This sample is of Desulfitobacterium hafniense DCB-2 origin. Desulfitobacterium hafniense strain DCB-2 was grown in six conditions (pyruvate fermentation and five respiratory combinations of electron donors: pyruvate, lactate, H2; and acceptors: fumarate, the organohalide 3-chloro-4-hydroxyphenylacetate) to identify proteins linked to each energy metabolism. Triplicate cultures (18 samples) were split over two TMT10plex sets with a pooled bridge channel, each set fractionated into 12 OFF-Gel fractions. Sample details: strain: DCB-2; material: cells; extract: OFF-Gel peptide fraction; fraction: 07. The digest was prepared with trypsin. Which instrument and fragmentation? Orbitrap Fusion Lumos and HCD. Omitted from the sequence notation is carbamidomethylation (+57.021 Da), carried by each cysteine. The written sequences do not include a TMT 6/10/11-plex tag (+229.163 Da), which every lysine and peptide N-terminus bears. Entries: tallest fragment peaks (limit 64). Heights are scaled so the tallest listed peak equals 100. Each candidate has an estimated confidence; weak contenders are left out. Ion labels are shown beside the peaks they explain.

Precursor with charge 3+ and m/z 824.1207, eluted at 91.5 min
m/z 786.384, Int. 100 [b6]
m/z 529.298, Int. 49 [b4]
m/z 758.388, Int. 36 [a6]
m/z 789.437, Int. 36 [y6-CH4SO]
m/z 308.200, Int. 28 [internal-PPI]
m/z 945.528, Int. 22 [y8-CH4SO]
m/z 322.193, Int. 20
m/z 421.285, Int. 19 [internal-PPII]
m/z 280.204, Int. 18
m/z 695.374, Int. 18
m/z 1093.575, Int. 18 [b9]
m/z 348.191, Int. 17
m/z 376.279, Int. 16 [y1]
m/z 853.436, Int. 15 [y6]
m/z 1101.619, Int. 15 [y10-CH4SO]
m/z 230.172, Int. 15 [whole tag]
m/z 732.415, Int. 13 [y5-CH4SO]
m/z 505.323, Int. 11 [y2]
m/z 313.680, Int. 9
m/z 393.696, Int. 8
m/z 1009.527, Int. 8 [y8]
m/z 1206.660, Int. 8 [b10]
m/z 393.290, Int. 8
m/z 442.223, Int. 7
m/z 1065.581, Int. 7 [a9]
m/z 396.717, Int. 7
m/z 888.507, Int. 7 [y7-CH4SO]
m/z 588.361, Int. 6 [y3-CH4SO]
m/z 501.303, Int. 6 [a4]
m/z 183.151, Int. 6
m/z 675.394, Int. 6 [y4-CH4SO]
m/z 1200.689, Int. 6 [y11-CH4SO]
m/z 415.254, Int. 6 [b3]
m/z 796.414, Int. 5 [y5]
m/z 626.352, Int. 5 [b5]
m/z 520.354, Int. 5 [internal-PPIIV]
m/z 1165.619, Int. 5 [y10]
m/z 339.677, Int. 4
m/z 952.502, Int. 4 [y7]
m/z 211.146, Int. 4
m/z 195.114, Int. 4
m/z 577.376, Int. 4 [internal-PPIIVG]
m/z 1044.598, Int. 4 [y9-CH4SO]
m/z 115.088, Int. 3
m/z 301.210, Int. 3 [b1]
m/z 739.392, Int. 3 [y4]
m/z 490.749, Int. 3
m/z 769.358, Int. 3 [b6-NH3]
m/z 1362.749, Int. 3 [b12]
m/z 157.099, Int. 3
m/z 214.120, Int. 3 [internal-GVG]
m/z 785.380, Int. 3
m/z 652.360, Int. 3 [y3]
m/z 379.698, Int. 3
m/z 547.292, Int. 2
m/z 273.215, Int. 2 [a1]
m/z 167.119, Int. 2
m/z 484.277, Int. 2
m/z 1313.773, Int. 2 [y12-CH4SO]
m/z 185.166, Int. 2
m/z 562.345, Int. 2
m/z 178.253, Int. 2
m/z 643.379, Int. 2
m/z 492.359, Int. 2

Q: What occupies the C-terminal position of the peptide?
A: Residue: lysine (K).

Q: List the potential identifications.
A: AGGNPCPPIIVGVGVGGSM(+15.99)EK (prob. 99%)